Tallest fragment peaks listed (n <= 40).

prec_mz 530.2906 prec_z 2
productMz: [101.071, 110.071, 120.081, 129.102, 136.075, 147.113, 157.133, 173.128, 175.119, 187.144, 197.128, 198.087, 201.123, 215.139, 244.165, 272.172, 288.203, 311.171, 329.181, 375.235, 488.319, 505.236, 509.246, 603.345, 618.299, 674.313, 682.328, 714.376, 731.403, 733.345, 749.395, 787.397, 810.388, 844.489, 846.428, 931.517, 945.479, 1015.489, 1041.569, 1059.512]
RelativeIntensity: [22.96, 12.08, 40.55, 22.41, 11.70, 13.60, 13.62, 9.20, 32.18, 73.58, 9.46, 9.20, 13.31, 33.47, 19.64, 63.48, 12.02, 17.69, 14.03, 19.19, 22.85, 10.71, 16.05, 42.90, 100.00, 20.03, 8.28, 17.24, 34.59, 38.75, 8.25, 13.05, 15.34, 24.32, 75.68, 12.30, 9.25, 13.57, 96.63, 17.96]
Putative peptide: QSLQDLSLR [0.99]
Mods: none; Molecular formula: C44H78N14O16; Calculated monoisotopic mass: 1058.5720 Da; Precursor mass error: -5.1 ppm; Matched intensity: 27%; Bonds covered: 8 of 8; Precursor neutral mass: 1058.567 Da; Stretches of unproven order: none
Ions assigned:
y1	175.12
y2	288.20
y3	375.24
y4	488.32
y5	603.35
y6	731.40
y7	844.49
y8	931.52
b3	329.18
y6-NH3	714.38
b2-H2O	198.09
b3-H2O	311.17
a1	101.07

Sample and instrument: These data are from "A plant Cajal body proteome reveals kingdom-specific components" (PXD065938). Sample: Nicotiana benthamiana. The proteins underwent trypsin digestion. Where isotope peaks gave a fragment's charge, it was converted to its singly charged m/z.